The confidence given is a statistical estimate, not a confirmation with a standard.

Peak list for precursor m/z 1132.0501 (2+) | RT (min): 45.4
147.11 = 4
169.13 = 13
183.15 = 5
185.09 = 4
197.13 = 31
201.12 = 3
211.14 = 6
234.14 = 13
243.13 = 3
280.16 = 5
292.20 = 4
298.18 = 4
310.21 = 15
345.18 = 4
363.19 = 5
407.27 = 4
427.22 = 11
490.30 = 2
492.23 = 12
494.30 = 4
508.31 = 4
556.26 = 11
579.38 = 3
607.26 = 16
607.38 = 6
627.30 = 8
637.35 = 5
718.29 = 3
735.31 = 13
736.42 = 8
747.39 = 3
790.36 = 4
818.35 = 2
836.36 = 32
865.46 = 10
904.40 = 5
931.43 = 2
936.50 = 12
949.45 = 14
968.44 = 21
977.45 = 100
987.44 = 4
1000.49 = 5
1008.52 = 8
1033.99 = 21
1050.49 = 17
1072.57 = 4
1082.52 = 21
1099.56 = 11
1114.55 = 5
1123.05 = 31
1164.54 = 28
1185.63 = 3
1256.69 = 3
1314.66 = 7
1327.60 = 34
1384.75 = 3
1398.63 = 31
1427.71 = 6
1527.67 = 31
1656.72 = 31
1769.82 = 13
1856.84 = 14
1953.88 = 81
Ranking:
#1 VPLPSLEEAYNTLTQDEESK | 99%
Formula: C98H155N23O38
Calculated mass: 2262.0903 Da
Precursor mass error: -2.1 ppm
Intensity explained: 92%
Observed mass: 2262.086 Da
Residues whose order the peaks leave open: none
Explained peaks: 977.45 y17++ | 1953.88 y17 | 1327.60 y11 | 836.36 y7 | 1123.05 p-H2O++ | 1656.72 y14 | 197.13 b2 | 1527.67 y13 | 1398.63 y12 | 1164.54 y10 | 1033.99 y18++ | 1082.52 y19++ | 968.44 y17-H2O++ | 1050.49 y9 | 607.26 y5 | 310.21 b3 | 949.45 y8 | 1856.84 y16 | 735.31 y6 | 169.13 a2 | 234.14 y2 | 492.23 y4 | 936.50 b9 | 427.22 internal PSLE | 556.26 internal PSLEE | 1099.56 b10 | 865.46 b8 | 627.30 internal PSLEEA | 736.42 b7 | 1314.66 b12 | 211.14 internal PL | 607.38 b6 | 637.35 internal PLPSLE | 183.15 internal PL-CO | 363.19 y3 | 280.16 internal LPS-H2O | 508.31 internal PLPSL | 345.18 y3-H2O | 185.09 internal PS | 407.27 b4 | 298.18 internal LPS | 147.11 y1 | 494.30 b5 | 292.20 b3-H2O | 243.13 internal LE | 718.29 y6-NH3 | 579.38 a6 | 201.12 internal SL | 818.35 y7-H2O | 931.43 y8-H2O

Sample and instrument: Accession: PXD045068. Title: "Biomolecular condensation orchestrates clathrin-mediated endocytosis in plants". The origin of the sample is Arabidopsis thaliana. Sample details: strain: PSB-D; material: cell suspension culture. Digestion protease: trypsin. Recorded on Q Exactive.